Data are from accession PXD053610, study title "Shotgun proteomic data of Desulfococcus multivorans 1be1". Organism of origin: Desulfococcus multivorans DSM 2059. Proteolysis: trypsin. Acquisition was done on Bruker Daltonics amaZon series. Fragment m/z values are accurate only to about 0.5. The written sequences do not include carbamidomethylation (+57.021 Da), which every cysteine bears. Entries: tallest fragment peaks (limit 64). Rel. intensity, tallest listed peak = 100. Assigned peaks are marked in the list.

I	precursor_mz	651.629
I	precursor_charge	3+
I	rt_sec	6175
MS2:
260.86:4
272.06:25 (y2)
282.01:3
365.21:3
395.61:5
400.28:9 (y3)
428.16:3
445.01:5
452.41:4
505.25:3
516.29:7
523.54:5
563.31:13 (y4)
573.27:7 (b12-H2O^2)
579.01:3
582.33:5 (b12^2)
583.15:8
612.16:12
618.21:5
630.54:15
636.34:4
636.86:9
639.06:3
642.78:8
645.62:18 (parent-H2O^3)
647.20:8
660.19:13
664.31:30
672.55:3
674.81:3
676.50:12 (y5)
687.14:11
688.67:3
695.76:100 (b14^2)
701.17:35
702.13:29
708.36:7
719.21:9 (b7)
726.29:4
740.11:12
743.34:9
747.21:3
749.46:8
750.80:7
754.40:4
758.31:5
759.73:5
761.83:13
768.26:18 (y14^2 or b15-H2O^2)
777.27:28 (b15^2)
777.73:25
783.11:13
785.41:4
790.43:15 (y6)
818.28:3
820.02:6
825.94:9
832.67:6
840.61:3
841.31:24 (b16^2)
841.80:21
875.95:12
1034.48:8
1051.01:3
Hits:
#1 ANTMMVACGGAVNIYQPR (strong)
Mods: only the fixed ones
Elemental formula: C81H133N25O25S3
Calculated monoisotopic mass: 1951.9067 Da
Intensity explained: 39%
Bond coverage: 6 of 17
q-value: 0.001
Source protein: Adenylylsulfate reductase, alpha subunit (dsmv_0618, S7UU91)
Position in protein: 218-235
Stretches of unproven order: A1-A7, C8-V12, P17-R18